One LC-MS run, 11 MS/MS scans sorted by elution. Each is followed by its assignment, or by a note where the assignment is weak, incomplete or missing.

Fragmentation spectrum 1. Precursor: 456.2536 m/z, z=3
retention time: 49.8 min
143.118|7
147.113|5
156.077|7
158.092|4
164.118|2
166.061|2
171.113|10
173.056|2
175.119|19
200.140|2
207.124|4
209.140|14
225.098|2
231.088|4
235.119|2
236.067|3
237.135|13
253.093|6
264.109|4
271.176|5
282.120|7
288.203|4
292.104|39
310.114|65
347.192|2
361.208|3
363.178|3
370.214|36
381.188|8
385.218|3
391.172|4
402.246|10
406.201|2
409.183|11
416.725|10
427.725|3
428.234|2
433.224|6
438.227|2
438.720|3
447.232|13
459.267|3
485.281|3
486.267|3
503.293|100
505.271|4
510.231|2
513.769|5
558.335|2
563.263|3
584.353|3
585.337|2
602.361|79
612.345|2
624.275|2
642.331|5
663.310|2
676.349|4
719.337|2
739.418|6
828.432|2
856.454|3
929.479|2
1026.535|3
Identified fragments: 175.12: y1 +R; 505.27: y5; 642.33: y6 +H; 828.43: y8 +SV; 929.48: y9 +T; 1026.54: y10 +P; 513.77: y10(2+); 171.11: b2 +VA; 158.09: y1-17; 143.12: a2
Proposed peptides: {"VAVAPTSVHSSVGR": 0.85}
Peptide ends: one end was not made by the enzyme

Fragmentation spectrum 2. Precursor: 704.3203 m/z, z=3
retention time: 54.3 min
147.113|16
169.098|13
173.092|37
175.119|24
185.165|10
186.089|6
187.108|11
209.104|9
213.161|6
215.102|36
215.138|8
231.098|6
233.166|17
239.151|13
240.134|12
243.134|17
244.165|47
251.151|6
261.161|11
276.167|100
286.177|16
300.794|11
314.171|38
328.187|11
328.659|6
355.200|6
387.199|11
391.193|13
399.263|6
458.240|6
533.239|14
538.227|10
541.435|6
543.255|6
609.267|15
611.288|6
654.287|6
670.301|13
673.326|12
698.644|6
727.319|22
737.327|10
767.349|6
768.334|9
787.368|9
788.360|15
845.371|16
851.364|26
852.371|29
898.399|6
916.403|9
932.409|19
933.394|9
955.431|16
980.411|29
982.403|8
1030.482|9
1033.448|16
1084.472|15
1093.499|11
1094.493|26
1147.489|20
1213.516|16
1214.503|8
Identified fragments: 147.11: y1 +K; 244.17: y2 +P; 187.11: y3(2+) +E; 533.24: y4 +C[Carbamidomethyl]; 670.30: y5 +H; 727.32: y6 +G; 955.43: y8 +DL; 1084.47: y9 +E; 1213.52: y10 +E; 543.26: b5; 355.20: y3-18; 239.15: b2-18; 240.13: b2-17; 654.29: b6-17; 767.35: b7-18; 768.33: b7-17; 698.64: prec-17(3+)
Proposed peptides: {"QKNN[Deamidated]GQNLEEDLGHC[Carbamidomethyl]EPK": 0.75, "QKN[Deamidated]NGQNLEEDLGHC[Carbamidomethyl]EPK": 0.15}
From protein: GrpE protein homolog 1, mitochondrial (Grpel1, P97576)

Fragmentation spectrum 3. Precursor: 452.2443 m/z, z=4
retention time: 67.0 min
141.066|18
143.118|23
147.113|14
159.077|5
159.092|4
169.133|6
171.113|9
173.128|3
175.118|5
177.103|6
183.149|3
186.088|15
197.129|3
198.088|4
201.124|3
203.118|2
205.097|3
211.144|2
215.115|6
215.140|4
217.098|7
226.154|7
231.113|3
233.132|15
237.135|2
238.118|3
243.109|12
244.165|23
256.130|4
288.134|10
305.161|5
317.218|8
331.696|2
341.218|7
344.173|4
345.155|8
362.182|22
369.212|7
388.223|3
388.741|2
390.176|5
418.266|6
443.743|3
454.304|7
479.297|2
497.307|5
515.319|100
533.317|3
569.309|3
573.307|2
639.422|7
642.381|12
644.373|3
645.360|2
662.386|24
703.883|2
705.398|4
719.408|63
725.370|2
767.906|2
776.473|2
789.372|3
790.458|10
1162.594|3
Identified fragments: 147.11: y1 +K; 244.17: y2 +P; 454.30: y4 +PL; 639.42: y6 +GK; 776.47: y7 +H; 388.74: y7(2+); 388.22: y10(3+) +EAW; 767.91: y13(2+) +EDK; 159.08: b2 +TG; 725.37: b13(2+); 226.15: y2-18; 573.31: y10-17(2+); 141.07: b2-18; 159.09: imm(W)
Proposed peptides: {"TGIEDKEAWHGKPLPK": 0.99}
From protein: Transketolase (Tkt, P50137)
Peptide ends: one end was not made by the enzyme

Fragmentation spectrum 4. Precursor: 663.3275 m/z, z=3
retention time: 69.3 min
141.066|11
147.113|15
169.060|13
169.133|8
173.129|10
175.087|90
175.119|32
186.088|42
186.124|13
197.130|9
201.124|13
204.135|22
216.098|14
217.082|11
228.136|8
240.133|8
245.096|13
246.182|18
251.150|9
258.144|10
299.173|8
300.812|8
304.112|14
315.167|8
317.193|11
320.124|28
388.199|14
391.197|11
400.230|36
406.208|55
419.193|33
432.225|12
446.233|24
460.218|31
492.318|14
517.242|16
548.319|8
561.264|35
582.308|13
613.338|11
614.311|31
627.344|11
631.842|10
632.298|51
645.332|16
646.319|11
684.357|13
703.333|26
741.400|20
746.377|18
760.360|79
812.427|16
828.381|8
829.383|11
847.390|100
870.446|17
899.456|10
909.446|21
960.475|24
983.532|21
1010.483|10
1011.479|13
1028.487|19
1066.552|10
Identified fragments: 175.12: y1 +R; 317.19: y3 +AA; 446.23: y4 +E; 561.26: y5 +D; 632.30: y6 +A; 703.33: y7 +A; 760.36: y8 +G; 847.39: y9 +S; 960.48: y10 +L; 186.09: b2 +AN; 299.17: b3 +L; 613.34: b5 +EK[Carbamidomethyl]; 684.36: b6 +A; 812.43: b7 +Q; 899.46: b8 +S; 1028.49: b9 +E; 829.38: y9-18; 169.06: b2-17; 1010.48: b9-18; 1011.48: b9-17; 173.13: internal LS-28; 201.12: internal LS; 216.10: internal QS; 217.08: internal SE; 228.14: internal NL; 240.13: internal LSG-18; 258.14: internal LSG; 315.17: internal EK[Carbamidomethyl]
Proposed peptides: {"ANLEK[Carbamidomethyl]AQSELSGAADEAAR": 0.65, "ANLE[Carbamidomethyl]KAQSELSGAADEAAR": 0.05}
Too few site-determining ions to place the modification firmly.

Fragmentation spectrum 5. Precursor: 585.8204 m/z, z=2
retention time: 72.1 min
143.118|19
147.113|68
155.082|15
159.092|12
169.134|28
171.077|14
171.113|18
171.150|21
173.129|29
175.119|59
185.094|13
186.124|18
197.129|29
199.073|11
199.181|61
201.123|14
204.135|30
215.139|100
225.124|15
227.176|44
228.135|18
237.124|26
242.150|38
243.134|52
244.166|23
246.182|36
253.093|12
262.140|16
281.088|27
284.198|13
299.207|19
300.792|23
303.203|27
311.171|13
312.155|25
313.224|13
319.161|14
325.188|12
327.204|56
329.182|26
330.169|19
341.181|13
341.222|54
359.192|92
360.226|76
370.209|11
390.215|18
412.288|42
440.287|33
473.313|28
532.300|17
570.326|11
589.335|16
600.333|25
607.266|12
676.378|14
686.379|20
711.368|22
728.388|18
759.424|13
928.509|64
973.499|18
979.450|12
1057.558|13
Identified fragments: 147.11: y1 +K; 262.14: y2 +D; 359.19: y3 +P; 600.33: y5 +LQ; 728.39: y6 +Q; 928.51: y8 +SL; 1057.56: y9 +Q[Deamidated]; 243.13: b2 +LQ[Deamidated]; 330.17: b3 +S; 341.18: y3-18; 711.37: y6-17; 225.12: b2-18; 312.16: b3-18; 215.14: a2; 311.17: internal SLQ-18; 329.18: internal SLQ; 370.21: internal QLQ
Proposed peptides: {"LQ[Deamidated]SLQLQPDK": 0.55, "LQSLQLQPDK picked at isotope +1": 0.40}
Deamidation and a 13C precursor both add about 1 Da.

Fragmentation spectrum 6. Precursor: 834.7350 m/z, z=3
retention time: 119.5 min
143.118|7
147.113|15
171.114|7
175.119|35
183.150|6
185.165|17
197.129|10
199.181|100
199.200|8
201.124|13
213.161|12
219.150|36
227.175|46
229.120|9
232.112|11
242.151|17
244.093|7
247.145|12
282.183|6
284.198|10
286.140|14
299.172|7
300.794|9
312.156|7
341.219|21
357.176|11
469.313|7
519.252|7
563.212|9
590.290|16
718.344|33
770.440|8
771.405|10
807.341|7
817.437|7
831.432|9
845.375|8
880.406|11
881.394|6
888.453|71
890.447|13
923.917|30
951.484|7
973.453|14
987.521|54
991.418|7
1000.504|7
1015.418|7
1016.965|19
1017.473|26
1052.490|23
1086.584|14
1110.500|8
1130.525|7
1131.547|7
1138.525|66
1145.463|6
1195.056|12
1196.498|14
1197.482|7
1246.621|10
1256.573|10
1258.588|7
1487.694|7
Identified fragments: 175.12: y1 +R; 519.25: y4 +NTE; 590.29: y5 +A; 718.34: y6 +Q; 831.43: y7 +I; 888.45: y8 +G; 987.52: y9 +V; 1086.58: y10 +V; 1246.62: y11 +C[Carbamidomethyl]; 880.41: y15(2+); 923.92: y16(2+) +S; 973.45: y17(2+) +V; 1016.97: y18(2+) +S; 1052.49: y19(2+) +A; 1138.53: y21(2+) +GD; 1195.06: y22(2+) +L; 227.18: b2 +LL; 284.20: b3 +G; 1256.57: b12; 199.18: a2; 143.12: internal LG-28; 171.11: internal LG; 242.15: internal IQ; 244.09: internal GDA; 286.14: internal LGD; 299.17: internal GIQ; 357.18: internal LGDA; 1017.47: y18(2+) iso1
Proposed peptides: {"LLGDASVSFTENC[Carbamidomethyl]VVGIQANTER + a sodium ion in place of a proton (+21.982 Da) (site open)": 0.90}
From protein: Fumarate hydratase, mitochondrial (Fh, P14408)

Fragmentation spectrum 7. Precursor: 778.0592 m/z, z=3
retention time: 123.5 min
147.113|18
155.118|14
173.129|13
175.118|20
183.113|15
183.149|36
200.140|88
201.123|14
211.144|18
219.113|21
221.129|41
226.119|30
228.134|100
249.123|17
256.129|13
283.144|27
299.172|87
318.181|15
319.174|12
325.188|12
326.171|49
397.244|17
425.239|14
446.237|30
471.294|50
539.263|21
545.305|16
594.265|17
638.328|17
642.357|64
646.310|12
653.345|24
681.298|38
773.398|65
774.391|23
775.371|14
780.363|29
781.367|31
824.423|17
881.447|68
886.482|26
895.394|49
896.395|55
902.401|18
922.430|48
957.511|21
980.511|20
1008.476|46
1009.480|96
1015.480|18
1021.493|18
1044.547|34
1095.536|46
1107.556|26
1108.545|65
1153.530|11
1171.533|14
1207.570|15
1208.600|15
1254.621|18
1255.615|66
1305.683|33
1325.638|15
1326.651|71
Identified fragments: 147.11: y1 +K; 471.29: y4 +PQV; 642.36: y6 +GN; 773.40: y7 +M; 886.48: y8 +I; 957.51: y9 +A; 1044.55: y10 +S; 902.40: b7; 1015.48: b8 +L; 283.14: b4-18(2+); 1171.53: b10-18; 922.43: b17-18(2+)
Proposed peptides: {"[Carbamidomethyl]-YFSKFGDLSSVSAIMGNPQVK": 0.20, "YFSK[Carbamidomethyl]FGDLSSVSAIMGNPQVK": 0.15}
Too few site-determining ions to place the modification firmly.

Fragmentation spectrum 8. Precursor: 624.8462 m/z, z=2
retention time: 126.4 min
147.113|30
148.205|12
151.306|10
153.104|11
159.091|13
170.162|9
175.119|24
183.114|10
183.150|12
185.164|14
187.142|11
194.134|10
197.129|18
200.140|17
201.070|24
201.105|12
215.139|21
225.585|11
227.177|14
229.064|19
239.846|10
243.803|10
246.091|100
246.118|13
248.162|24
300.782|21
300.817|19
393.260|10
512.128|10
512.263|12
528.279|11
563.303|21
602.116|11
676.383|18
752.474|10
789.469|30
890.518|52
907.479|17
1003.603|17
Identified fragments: 147.11: y1 +K; 248.16: y2 +T; 563.30: y5 +SDL; 676.38: y6 +L; 789.47: y7 +L; 890.52: y8 +T; 1003.60: y9 +I; 246.09: b2 +MN; 229.06: b2-17; 187.14: internal IT-28; 197.13: internal IT-18; 215.14: internal IT; 227.18: internal LL
Proposed peptides: {"MNITLLSDLTK": 0.99}
From protein: Thioredoxin-dependent peroxide reductase, mitochondrial (Prdx3, Q9Z0V6)
Peptide ends: one end was not made by the enzyme

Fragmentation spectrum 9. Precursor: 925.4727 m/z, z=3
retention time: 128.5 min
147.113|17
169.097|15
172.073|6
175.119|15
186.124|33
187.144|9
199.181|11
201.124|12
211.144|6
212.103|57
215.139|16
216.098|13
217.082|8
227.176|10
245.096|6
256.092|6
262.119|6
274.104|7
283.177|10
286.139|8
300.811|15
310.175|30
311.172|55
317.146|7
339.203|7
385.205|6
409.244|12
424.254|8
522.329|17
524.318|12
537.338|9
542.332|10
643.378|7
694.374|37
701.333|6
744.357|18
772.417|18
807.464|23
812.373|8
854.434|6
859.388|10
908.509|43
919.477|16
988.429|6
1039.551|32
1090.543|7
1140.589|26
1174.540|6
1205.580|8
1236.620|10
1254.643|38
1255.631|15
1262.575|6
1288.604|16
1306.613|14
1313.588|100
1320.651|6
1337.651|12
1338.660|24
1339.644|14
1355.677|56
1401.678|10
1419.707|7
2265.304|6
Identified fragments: 147.11: y1 +K; 310.18: y2 +Y; 409.24: y3 +V; 522.33: y4 +I; 694.37: y6 +GD; 807.46: y7 +L; 908.51: y8 +T; 1039.55: y9 +M; 1140.59: y10 +T; 1254.64: y11 +N; 1355.68: y12 +T; 542.33: b5; 643.38: b6 +T; 772.42: b7 +E; 919.48: b8 +F; 1090.54: b10 +NG; 1205.58: b11 +D; 1306.61: b12 +T; 1419.71: b13 +I; 1236.62: y11-18; 1338.66: y12-17; 339.20: b3-17; 524.32: b5-18; 1288.60: b12-18; 1401.68: b13-18; 172.07: internal NG; 187.14: internal TI-28; 201.12: internal VT; 215.14: internal TI; 216.10: internal TN; 217.08: internal DT; 256.09: internal GDT-18; 262.12: internal FN; 274.10: internal GDT; 286.14: internal LGD; 317.15: internal TNT; 385.21: internal GDIV
Proposed peptides: {"GIK[Carbamidomethyl]SVTEFNGDTITNTMTLGDIVYK": 0.65, "[Carbamidomethyl]-GIKSVTEFNGDTITNTMTLGDIVYK": 0.05}
Too few site-determining ions to place the modification firmly.

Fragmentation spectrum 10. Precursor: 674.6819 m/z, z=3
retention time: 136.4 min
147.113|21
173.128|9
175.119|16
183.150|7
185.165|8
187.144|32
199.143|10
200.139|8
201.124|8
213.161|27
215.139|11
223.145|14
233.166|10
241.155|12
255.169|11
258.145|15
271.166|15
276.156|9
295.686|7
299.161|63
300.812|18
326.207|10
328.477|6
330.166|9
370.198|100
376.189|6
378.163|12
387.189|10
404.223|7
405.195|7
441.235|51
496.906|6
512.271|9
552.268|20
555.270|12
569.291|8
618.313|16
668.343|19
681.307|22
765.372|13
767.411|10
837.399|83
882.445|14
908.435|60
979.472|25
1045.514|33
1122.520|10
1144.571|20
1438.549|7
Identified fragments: 175.12: y1 +R; 555.27: y4 +DQH; 668.34: y5 +L; 767.41: y6 +V; 882.45: y7 +D; 1045.51: y8 +Y; 1144.57: y9 +V; 241.16: b2 +[Delta:H(2)C(2)]-IT; 404.22: b3 +Y; 618.31: b5 +VD; 765.37: b6 +F; 223.15: b2-18; 213.16: a2; 376.19: internal DFL; 378.16: internal YVD
Proposed peptides: {"[Delta:H(2)C(2)]-ITYVDFLVYDVLDQHR": 0.90}

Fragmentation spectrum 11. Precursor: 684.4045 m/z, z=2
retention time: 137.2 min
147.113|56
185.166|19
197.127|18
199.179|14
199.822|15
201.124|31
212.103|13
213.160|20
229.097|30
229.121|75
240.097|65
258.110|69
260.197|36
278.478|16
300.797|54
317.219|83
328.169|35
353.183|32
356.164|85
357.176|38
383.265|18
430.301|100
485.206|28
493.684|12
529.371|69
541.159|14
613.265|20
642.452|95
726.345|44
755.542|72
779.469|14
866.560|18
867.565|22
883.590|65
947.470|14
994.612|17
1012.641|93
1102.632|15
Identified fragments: 147.11: y1 +K; 260.20: y2 +L; 317.22: y3 +G; 430.30: y4 +L; 529.37: y5 +V; 642.45: y6 +L; 755.54: y7 +I; 883.59: y8 +Q; 1012.64: y9 +E; 356.16: b3 +C[Pyro-carbamidomethyl]IV; 485.21: b4 +E; 613.27: b5 +Q; 726.35: b6 +I; 229.10: a2; 328.17: a3; 185.17: internal IV-28; 213.16: internal IV; 240.10: internal EQ-18; 258.11: internal EQ; 357.18: internal VEQ; 383.27: internal LVLG
Proposed peptides: {"C[Pyro-carbamidomethyl]IVEQILVLGLK": 0.70}

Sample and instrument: Species: Rattus norvegicus. The study asks how long-term dietary disulfiram changes the liver proteome in relation to its anti-obesity effects. Male Sprague-Dawley rats were fed standard diet alone or supplemented with a low or high dose of disulfiram for 12 weeks (8 per group). Livers were analysed by label-free proteomics. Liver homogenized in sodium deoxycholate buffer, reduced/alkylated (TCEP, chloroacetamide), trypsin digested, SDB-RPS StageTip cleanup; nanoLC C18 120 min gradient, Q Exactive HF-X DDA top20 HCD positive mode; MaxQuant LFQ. Sample details: strain: Sprague-Dawley; material: liver; treatment: disulfiram; dose: 100 mg/kg body weight; medium: standard diet; time: 12 weeks. The peptides come from proteins digested with trypsin. Fragmentation | HCD.